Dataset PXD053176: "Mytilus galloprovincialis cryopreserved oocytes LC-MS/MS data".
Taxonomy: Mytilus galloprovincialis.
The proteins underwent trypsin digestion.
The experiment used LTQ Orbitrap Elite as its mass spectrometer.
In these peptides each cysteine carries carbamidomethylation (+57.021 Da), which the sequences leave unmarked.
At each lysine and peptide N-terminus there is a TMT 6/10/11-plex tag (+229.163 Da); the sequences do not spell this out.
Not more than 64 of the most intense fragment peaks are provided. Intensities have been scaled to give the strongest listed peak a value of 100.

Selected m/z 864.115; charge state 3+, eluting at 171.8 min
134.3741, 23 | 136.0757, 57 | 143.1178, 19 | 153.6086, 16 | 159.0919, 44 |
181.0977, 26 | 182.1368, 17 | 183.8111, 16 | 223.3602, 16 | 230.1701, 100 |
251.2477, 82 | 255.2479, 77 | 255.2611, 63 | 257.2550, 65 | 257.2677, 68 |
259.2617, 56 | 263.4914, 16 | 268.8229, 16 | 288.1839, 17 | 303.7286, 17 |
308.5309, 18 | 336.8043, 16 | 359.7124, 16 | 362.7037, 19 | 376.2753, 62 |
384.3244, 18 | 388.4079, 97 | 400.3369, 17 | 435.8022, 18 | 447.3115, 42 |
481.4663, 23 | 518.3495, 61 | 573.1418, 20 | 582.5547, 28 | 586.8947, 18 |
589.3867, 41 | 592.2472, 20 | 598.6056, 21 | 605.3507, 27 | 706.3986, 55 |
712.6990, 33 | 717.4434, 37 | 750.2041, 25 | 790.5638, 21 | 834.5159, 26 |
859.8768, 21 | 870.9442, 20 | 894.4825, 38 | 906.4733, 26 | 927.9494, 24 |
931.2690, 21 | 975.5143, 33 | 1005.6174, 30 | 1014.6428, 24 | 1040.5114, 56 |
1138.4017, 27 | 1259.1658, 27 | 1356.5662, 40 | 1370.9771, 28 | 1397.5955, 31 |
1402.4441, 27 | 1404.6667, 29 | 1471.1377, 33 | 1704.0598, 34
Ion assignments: [(230.17, "cleaved tag"), (376.28, "y1"), (518.35, "y3"), (136.08, "immonium Y"), (706.40, "b4"), (159.09, "immonium W"), (447.31, "y2"), (589.39, "y4"), (717.44, "y5"), (975.51, "b6-64"), (605.35, "b3")]
Likeliest peptide: LFDTWM[Oxidation]YQESDLVQAAAK
Match confidence: 90%
Chemical formula: C112[13C]8H182N24[15N]2O35S
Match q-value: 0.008
From protein: Acyl-coenzyme A oxidase (MGAL_10B014494, A0A8B6F498)
Position in protein: 529-546
Organism: Mytilus galloprovincialis
Order not fixed by the main ion series: L1-D3, W5-V13